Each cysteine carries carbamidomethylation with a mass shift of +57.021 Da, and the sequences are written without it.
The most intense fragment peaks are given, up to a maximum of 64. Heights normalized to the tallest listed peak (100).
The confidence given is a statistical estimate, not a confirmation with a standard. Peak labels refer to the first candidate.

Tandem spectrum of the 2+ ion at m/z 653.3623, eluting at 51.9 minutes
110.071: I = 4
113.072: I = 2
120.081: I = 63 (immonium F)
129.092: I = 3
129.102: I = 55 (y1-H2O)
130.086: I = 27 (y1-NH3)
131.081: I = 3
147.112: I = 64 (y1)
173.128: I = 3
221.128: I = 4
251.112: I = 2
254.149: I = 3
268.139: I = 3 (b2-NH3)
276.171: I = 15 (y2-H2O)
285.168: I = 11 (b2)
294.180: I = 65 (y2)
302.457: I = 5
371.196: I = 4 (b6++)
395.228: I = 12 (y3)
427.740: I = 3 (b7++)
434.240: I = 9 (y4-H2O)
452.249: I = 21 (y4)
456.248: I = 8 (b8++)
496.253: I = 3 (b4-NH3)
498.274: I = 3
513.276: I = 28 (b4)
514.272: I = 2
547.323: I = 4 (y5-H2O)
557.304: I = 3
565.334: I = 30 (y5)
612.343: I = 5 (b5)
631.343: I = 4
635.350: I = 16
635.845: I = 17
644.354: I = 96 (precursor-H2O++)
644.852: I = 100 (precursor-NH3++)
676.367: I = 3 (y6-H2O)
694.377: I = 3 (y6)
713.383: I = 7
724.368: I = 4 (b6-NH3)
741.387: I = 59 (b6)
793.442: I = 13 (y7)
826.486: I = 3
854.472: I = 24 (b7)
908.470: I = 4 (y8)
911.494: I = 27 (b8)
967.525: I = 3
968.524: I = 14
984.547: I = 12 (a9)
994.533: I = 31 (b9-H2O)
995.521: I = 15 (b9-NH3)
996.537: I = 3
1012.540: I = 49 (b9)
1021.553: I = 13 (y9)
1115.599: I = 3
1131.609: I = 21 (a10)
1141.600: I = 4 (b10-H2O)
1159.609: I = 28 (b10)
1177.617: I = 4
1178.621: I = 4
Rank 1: QRLDVELGTFK
Estimated probability: 0.99
Mods: none
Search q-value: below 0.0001
Protein match: Apolipophorins (100120378, A0A7M7G5E8)
Protein positions: 3180-3190
Precursor neutral mass: 1304.710 Da
Stretches of unproven order: Q1-R2

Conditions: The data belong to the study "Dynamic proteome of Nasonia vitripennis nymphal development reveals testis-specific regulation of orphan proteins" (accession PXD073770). Species: Nasonia vitripennis. Proteins were subjected to digestion with trypsin. The instrument used was Q Exactive HF.